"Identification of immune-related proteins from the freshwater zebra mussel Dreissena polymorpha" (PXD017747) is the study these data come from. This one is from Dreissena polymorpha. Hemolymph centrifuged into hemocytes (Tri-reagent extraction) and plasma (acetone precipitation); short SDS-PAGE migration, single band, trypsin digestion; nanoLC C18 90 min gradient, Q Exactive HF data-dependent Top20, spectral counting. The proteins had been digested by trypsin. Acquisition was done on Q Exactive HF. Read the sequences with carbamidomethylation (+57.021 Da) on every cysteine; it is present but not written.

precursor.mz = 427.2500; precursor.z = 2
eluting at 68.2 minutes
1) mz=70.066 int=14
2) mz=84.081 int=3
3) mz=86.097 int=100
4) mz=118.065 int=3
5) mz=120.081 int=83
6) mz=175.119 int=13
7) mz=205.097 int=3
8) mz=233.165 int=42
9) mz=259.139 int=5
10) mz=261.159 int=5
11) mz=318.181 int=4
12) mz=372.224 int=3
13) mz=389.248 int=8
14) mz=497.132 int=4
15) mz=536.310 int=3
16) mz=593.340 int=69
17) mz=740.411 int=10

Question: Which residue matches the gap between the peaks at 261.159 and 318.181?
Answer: With a residue mass of 57.021, glycine (G) matches the gap of 57.022.

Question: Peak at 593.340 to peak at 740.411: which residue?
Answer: For a gap of 147.071, the match is phenylalanine (F), with residue mass 147.068.

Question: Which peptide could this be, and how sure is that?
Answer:
#1 LFGFITR, 99%

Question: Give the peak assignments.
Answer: {"175.119": "y1 +R", "389.248": "y3 +IT", "593.340": "y5 +GF", "740.411": "y6 +F", "261.159": "b2 +LF", "318.181": "b3 +G", "259.139": "y2-NH3", "372.224": "y3-NH3", "233.165": "a2", "205.097": "int. FG", "86.097": "imm. L/I", "120.081": "imm. F"}

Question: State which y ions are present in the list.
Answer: y1, y3, y5 and y6.

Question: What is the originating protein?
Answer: DCC-interacting protein 13-alpha (DPMN_121040, A0A9D4JP55), residues 578 to 584.

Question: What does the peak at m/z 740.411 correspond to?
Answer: That peak, m/z 740.411, is y6: the last 6 residues (FGFITR), charge 1+.

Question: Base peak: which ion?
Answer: The ion imm. L/I accounts for m/z 86.097: the immonium ion of leucine or isoleucine.